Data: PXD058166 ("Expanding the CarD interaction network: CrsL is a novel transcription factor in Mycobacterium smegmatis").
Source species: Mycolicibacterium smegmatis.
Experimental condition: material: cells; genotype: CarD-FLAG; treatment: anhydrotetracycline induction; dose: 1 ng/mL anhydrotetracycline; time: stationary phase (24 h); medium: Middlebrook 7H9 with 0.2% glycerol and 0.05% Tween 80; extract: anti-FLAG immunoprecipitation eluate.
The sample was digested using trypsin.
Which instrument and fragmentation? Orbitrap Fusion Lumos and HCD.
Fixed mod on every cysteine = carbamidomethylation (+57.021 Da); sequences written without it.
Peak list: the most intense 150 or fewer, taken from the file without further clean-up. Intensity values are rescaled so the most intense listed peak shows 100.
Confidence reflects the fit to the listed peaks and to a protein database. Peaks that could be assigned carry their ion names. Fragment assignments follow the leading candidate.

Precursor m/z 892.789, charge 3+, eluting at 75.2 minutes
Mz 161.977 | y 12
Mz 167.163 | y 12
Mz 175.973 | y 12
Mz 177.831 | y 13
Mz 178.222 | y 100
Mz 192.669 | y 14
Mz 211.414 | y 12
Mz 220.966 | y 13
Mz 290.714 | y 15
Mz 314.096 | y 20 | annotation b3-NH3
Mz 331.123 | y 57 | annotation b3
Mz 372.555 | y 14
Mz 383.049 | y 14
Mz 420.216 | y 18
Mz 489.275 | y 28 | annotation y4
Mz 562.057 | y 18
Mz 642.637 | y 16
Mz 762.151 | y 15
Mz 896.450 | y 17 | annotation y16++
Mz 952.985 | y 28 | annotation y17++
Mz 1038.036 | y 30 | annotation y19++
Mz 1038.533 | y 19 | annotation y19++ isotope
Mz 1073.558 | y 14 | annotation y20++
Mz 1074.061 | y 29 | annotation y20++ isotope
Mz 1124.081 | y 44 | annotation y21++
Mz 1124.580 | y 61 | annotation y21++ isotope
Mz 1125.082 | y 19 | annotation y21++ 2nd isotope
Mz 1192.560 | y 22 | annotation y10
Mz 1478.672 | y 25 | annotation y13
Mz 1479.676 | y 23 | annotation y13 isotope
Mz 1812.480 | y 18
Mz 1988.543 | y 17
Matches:
#1 TNDVTAGILSLISQASCVELDGEKR	0.90
PTMs: only the fixed ones
Molecular formula: C111H190N32O42S
Explained intensity: 57%
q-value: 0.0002
Protein match: Endolytic murein transglycosylase (mltG, A0QWQ6)
Protein positions: 169-193
Species: Mycolicibacterium smegmatis
Precursor neutral mass: 2675.345 Da